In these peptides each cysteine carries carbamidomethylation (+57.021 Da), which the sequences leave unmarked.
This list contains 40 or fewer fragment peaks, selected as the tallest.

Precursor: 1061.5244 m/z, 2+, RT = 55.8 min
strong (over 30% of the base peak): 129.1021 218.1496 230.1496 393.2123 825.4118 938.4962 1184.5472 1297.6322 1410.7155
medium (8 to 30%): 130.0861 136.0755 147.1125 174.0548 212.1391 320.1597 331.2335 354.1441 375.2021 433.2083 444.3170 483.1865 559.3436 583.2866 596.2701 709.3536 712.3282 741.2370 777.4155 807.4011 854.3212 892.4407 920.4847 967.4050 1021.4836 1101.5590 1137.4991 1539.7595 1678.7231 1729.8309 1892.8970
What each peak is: y1 +K (147.1125), y2 +A (218.1496), y3 +I (331.2335), y4 +L (444.3170), y5 +D (559.3436), y7 +SM (777.4155), y8 +D (892.4407), y9 +E (1021.4836), y10 +Y (1184.5472), y11 +I (1297.6322), y12 +L (1410.7155), y13 +E (1539.7595), y14 +W[Trp->Kynurenin] (1729.8309), y15 +Y (1892.8970), b2 +TK (230.1496), b3 +Y (393.2123), b4 +W[Trp->Kynurenin] (583.2866), b5 +E (712.3282), b6 +L (825.4118), b7 +I (938.4962), b8 +Y (1101.5590), b13 (1678.7231), y1-H2O (129.1021), y1-NH3 (130.0861), b2-H2O (212.1391), b3-H2O (375.2021), b6-H2O (807.4011), b7-H2O (920.4847), int(YW[Trp->Kynurenin]) (354.1441), int(W[Trp->Kynurenin]EL) (433.2083), int(YW[Trp->Kynurenin]E) (483.1865), int(YW[Trp->Kynurenin]EL) (596.2701), imm(Y) (136.0755)
ID: TKYW[Trp->Kynurenin]ELIYEDSMDLIAK
Confidence in the match: 90%
Other contenders: none close
Formula: C97H148N20O31S
Calculated mass: 2121.0340 Da
Precursor mass error: +0.1 ppm
Explained intensity: 90%
Bonds covered: 14 of 16
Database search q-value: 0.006
Order taken from the database: T1-K2, S11-M12

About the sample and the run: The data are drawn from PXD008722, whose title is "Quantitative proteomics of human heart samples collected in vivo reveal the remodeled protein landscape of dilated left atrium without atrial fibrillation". Material from Homo sapiens was analysed. Recorded for this sample: material: right atrium biopsy; clinical group: mitral valve regurgitation; fraction: 2. Digestion of the proteins employed trypsin. Fragmentation: HCD; instrument: Q Exactive.